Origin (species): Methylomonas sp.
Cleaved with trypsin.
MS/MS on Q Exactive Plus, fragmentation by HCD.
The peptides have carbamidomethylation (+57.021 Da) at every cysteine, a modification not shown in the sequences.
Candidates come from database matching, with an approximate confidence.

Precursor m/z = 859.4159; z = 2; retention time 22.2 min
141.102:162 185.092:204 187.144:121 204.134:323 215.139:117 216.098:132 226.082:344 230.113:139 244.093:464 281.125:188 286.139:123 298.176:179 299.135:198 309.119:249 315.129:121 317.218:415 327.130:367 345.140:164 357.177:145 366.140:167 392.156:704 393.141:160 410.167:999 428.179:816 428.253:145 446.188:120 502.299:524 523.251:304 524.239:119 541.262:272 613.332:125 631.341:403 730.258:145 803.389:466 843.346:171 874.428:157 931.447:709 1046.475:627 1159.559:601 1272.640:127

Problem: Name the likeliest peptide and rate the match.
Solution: ENTTIIDGAGNEDQIK
Match probability: 0.99
Alternatives: none in contention

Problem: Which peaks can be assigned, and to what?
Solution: 187.14 internal TI-CO, 215.14 internal TI, 216.10 a(2), 226.08 b(2)-H2O, 244.09 b(2), 286.14 internal IDG, 327.13 b(3)-H2O, 345.14 b(3), 357.18 internal DQI, 428.18 b(4)-H2O, 446.19 b(4), 541.26 b(5)-H2O, 803.39 y(7), 874.43 y(8), 931.45 y(9), 1046.48 y(10), 1159.56 y(11), 1272.64 y(12)